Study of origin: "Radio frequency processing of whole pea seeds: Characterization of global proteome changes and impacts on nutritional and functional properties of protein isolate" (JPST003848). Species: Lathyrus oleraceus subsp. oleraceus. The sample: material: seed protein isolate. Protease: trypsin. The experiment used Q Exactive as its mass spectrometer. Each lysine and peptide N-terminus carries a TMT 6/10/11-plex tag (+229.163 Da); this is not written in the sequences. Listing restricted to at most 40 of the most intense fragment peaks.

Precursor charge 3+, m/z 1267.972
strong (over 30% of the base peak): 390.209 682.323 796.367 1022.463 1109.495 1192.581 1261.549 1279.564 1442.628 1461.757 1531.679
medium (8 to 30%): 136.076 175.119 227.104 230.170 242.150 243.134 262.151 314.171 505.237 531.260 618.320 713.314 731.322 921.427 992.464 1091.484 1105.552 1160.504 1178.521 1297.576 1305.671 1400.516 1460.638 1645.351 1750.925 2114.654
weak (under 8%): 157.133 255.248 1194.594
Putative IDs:
1) YSSDNPESSTYAAGLALEALAGVISLASSEIDQSR (99%)
Calculated mass: 3800.8795 Da
Explained intensity: 83%
Bonds covered: 18 of 34
Source protein: Dolichyl-diphosphooligosaccharide--protein glycosyltransferase subunit 2 (KIW84_032010, A0A9D5B1D2)
Order not fixed by the main ion series: Y1-D4, P6-E7, S9-T10, A13-A21, G22-V23, S28-E30
Fragment annotation: 175.119 y1 | 262.151 y2 | 390.209 y3 | 505.237 y4 | 618.320 y5 | 921.427 y8 | 992.464 y9 | 1105.552 y10 | 1192.581 y11 | 1305.671 y12 | 1461.757 y14 | 682.323 b4 | 796.367 b5 | 1022.463 b7 | 1109.495 b8 | 1297.576 b10 | 1460.638 b11 | 1531.679 b12 | 1091.484 b8-H2O | 1178.521 b9-H2O | 1279.564 b10-H2O | 1442.628 b11-H2O | 227.104 internal-PE | 242.150 internal-AGL | 243.134 internal-LE | 314.171 internal-ALE | 136.076 imm Y | 230.170 whole tag